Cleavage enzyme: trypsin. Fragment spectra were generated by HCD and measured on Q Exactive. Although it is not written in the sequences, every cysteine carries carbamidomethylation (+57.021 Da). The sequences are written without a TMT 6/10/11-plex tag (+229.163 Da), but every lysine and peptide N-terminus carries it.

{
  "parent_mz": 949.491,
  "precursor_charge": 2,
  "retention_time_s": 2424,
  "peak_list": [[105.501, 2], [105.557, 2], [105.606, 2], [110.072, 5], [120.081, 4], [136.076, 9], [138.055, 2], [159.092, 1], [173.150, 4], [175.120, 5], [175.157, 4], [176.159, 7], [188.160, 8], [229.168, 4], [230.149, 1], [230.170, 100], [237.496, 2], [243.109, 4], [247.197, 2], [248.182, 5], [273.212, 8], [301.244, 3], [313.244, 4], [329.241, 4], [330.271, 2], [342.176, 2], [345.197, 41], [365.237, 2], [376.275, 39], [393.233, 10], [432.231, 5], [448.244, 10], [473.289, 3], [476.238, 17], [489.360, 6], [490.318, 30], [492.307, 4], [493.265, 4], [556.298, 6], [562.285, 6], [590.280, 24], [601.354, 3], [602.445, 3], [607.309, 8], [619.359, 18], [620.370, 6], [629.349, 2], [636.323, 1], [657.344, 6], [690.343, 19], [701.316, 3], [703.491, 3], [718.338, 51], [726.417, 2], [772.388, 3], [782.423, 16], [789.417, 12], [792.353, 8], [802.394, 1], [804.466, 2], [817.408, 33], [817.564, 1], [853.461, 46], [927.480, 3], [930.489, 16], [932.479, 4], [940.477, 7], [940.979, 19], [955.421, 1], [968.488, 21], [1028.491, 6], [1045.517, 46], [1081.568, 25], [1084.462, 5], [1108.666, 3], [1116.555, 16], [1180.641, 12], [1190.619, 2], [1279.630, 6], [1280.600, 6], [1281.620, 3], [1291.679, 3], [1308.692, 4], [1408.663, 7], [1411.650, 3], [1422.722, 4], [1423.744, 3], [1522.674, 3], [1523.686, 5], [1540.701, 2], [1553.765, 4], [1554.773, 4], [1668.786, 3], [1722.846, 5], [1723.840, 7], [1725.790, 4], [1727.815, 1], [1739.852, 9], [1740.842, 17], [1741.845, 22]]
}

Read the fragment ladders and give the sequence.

Precursor m/z = 949.491, charge = 2+, neutral mass = 1896.967 Da.

y-ion ladder, read starting at the C-terminus, from H2O plus a proton (19.018):
y1 376.275: +357.257 = K(+229.16)
y2 490.318: +114.043 = N
y3 619.359: +129.041 = E
y4 782.423: +163.064 = Y
y5 853.461: +71.038 = A
y6 968.488: +115.027 = D
y7 1081.568: +113.080 = L/I
y8 1180.641: +99.073 = V
y9 1308.692: +128.051 = Q
Gap from the last y ion to MH+: 589.28 = an unread stretch

From the N-terminus, the b series, with one proton (1.007) as its origin:
b1 345.197: +344.190 = D with the terminal +229.16
b2 476.238: +131.041 = M
b3 590.280: +114.042 = N
b4 718.338: +128.058 = Q
b5 817.408: +99.070 = V
b6 930.489: +113.081 = L/I
b7 1045.517: +115.028 = D
b8 1116.555: +71.038 = A
b10 1408.663: +292.108 = maybe E + Y; order not shown
MH+ - H2O - last b ion: 471.30 = maybe K(+229.16) + N; order not shown

The peptide matched here is DMNQVLDAYENK; its mass is calculated as 1896.966 Da. These steps cannot tell L from I.

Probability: 99%
Fragment assignments: 376.275 y1 | 490.318 y2 | 619.359 y3 | 782.423 y4 | 853.461 y5 | 968.488 y6 | 1081.568 y7 | 1180.641 y8 | 1308.692 y9 | 345.197 b1 | 476.238 b2 | 590.280 b3 | 718.338 b4 | 817.408 b5 | 930.489 b6 | 1045.517 b7 | 1116.555 b8 | 1408.663 b10 | 473.289 y2-NH3 | 601.354 y3-H2O | 1291.679 y9-NH3 | 701.316 b4-NH3 | 1028.491 b7-NH3 | 448.244 a2 | 562.285 a3 | 690.343 a4 | 789.417 a5 | 940.477 parent-H2O++ | 940.979 parent-NH3++ | 243.109 internal NQ | 342.176 internal NQV | 136.076 Y immonium | 230.170 intact tag